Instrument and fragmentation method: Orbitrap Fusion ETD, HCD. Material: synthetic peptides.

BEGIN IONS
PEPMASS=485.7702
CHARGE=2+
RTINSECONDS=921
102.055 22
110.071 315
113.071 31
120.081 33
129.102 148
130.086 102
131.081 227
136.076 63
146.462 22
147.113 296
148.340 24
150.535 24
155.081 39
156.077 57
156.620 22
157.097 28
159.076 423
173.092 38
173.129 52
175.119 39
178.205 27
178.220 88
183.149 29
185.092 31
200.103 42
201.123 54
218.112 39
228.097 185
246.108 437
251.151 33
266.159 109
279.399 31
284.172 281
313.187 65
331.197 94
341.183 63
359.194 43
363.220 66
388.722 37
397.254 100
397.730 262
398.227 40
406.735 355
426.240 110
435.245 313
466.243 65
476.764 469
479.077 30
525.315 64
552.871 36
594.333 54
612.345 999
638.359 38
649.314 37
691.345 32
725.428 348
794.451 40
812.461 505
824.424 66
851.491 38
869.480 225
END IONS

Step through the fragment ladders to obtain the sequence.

Precursor m/z 485.7702, charge 2+, neutral mass 969.526 Da.

y fragments, read from the C-terminus, starting with one water and one proton (19.018):
y1 147.113: +128.095 = K
y2 284.172: +137.059 = H
y3 397.254: +113.082 = L/I
y4 525.315: +128.061 = Q
y5 612.345: +87.030 = S
y6 725.428: +113.083 = L/I
y7 812.461: +87.033 = S
y8 869.480: +57.019 = G
The gap from the last y ion to the whole peptide (MH+) is 101.05, which corresponds to T

b series read N-terminus first; origin at a proton (1.007):
b2 159.076: +158.069 = a gap that fits A + S, or G + T (order open)
b3 246.108: +87.032 = S
b4 359.194: +113.086 = L/I
b 824.424: +465.230 = a stretch of undetermined residues
Delta (MH+ - H2O - last b): 128.10 = K

The assignment is TGSLSQLHK, and calculation gives its mass as 969.524 Da. Caveat: nothing in these steps tells L from I.

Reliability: 0.99
Annotated peaks: [(110.071, "immonium H"), (129.102, "y1-H2O"), (130.086, "y1-NH3"), (131.081, "a2"), (147.113, "y1"), (159.076, "b2"), (173.129, "int. SL-CO"), (201.123, "int. SL"), (218.112, "a3"), (228.097, "b3-H2O"), (246.108, "b3"), (251.151, "int. LH"), (266.159, "y2-H2O"), (284.172, "y2"), (331.197, "a4"), (341.183, "b4-H2O"), (359.194, "b4"), (363.220, "y6^2"), (397.254, "y3"), (397.730, "y7-H2O^2"), (398.227, "y7-H2O^2 isotope"), (406.735, "y7^2"), (426.240, "y8-H2O^2"), (435.245, "y8^2"), (466.243, "int. SQLH"), (476.764, "precursor-H2O^2"), (525.315, "y4"), (594.333, "y5-H2O"), (612.345, "y5"), (725.428, "y6"), (794.451, "y7-H2O"), (812.461, "y7"), (824.424, "b8"), (869.480, "y8")]